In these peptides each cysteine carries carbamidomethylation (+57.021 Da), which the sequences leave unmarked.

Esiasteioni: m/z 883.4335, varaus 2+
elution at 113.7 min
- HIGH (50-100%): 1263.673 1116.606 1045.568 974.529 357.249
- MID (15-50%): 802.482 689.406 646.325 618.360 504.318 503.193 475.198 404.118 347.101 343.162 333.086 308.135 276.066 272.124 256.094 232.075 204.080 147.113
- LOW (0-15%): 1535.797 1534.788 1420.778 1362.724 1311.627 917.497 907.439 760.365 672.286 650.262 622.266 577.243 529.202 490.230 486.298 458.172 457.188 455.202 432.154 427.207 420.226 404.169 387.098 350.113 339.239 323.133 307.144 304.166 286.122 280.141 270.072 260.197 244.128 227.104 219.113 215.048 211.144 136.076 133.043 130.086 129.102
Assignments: 129.102 y1-18, 130.086 y1-17, 133.043 immonium C(cam), 147.113 y1, 204.080 a2, 211.144 internal PL, 219.113 internal FA, 232.075 b2, 260.197 y2, 272.124 internal DGV, 276.066 internal CD, 304.166 internal GVF, 333.086 internal CDG, 339.239 y3-18, 347.101 b3, 357.249 y3, 432.154 internal CDGV, 475.198 a5, 503.193 b5, 504.318 y4, 618.360 y5, 622.266 a6, 650.262 b6, 802.482 y7, 974.529 y9, 1045.568 y10, 1116.606 y11, 1263.673 y12, 1534.788 y15
ID: ACDGVFAAGDIANFPLK (prob. 99%)
Mods: only the fixed ones
Calculated mass: 1764.8505 Da
Mass error: +1.1 ppm
Matched intensity: 67%
Bonds covered: 12 of 16
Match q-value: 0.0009
Precursor neutral mass: 1764.852 Da
Specificity: one end was not made by the enzyme

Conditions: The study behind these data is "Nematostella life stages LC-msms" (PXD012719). The biological material was derived from Nematostella vectensis. Proteolysis: trypsin. Setup: Q Exactive, HCD.